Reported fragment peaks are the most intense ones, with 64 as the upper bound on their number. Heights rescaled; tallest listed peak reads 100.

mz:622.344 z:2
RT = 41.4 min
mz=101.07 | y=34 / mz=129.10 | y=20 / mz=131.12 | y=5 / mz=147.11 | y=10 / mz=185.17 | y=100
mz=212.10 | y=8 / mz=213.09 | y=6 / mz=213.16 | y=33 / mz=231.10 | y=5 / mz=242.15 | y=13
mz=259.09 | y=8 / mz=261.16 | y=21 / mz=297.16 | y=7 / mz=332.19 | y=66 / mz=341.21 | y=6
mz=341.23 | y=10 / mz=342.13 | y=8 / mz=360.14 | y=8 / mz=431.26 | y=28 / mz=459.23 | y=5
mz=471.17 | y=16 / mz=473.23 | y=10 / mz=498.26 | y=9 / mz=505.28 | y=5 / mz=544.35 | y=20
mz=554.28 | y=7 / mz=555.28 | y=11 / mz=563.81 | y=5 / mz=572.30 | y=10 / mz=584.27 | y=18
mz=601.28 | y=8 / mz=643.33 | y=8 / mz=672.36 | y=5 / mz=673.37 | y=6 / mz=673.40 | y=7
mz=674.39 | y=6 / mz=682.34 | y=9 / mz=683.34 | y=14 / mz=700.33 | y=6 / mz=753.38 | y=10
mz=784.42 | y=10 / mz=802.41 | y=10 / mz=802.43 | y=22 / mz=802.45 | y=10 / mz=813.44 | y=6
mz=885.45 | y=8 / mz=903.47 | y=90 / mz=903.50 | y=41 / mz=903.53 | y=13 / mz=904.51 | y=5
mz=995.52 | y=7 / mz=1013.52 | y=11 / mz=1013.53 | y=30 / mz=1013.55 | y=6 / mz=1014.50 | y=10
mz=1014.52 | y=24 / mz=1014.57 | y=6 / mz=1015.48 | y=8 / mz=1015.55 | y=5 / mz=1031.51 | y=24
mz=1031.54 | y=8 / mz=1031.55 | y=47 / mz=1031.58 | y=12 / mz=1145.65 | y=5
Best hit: VLQTEELVANK, 99%
Modified residues: none | Backbone bonds with an ion: 8 of 10 | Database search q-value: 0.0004 | Observed mass: 1242.673 Da | Residues whose order the peaks leave open: V1-L2
Annotated peaks: a2 (185.17) | y8 (903.47) | y3 (332.19) | Q immonium (101.07) | b2 (213.16) | y9-H2O (1013.53) | y4 (431.26) | y9-NH3 (1014.52) | y7 (802.43) | y2 (261.16) | y1-H2O (129.10) | y5 (544.35) | internal LQ (242.15) | y7-H2O (784.42) | y1 (147.11) | b6-H2O (682.34) | y9 (1031.54) | internal EE (259.09) | internal TEE-H2O (342.13) | internal TEE (360.14) | b5-NH3 (554.28) | b3 (341.21) | b7 (813.44) | y10-H2O++ (563.81)

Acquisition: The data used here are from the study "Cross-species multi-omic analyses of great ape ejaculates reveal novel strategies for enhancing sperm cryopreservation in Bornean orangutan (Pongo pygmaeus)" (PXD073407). Organisms in this study: Pan troglodytes and Pongo pygmaeus. Conditions of this sample: material: sperm cells. The protein sample was treated with trypsin for digestion. Mass spectrometer used: Orbitrap Fusion.